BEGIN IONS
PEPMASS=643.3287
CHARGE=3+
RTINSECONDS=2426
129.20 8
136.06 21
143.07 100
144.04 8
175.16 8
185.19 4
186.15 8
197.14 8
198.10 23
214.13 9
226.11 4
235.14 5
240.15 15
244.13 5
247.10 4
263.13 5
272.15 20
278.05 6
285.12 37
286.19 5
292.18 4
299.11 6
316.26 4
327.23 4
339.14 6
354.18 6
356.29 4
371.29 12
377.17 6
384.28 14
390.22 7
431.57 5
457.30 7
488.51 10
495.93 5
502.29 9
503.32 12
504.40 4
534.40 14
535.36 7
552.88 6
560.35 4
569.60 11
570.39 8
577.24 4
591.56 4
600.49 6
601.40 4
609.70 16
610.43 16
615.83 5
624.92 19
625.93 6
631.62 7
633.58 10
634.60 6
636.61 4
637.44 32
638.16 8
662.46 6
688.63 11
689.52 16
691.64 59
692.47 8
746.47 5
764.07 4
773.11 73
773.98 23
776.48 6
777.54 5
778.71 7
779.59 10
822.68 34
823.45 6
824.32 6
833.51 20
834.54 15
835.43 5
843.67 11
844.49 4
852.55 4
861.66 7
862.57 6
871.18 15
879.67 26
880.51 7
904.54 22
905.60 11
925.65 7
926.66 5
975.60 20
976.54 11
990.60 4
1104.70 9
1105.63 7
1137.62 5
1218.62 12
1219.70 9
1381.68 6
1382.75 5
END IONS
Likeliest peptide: [Carbamidomethyl]-INVYYNEAAGNKYVPR - fairly confident, 85%; or another sequence or form - doubtful, 15%
Modifications: carbamidomethylation on the N-terminus
Precursor error: +2.8 ppm
Share of listed intensity explained: 58%
Bond coverage: 15 of 15
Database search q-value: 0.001
Source protein: Tubulin beta-2A chain (Tubb2a, Q7TMM9)
Position in protein: 47-62
Neutral mass: 1926.964 Da
Fragment ions: 175.16: y1 | 272.15: y2 | 371.29: y3 | 186.15: y3^2 | 534.40: y4 | 662.46: y5 | 776.48: y6 | 833.51: y7 | 904.54: y8 | 975.60: y9 | 488.51: y9^2 | 1104.70: y10 | 552.88: y10^2 | 1218.62: y11 | 609.70: y11^2 | 1381.68: y12 | 691.64: y12^2 | 773.11: y13^2 | 822.68: y14^2 | 879.67: y15^2 | 285.12: b2 | 384.28: b3 | 779.59: b13^2 | 624.92: b11-H2O^2 | 143.07: a1 | 356.29: a3 | 637.44: prec-H2O^3 | 136.06: immonium Y | 905.60: y8 isotope | 976.54: y9 isotope | 1105.63: y10 isotope | 1219.70: y11 isotope | 1382.75: y12 isotope

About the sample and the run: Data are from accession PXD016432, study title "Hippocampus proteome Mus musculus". The origin of the sample is Mus musculus. Peptides were produced with trypsin as the protease. Measured on Orbitrap Fusion ETD (HCD). MS2 resolution: low (0.5 m/z tolerance).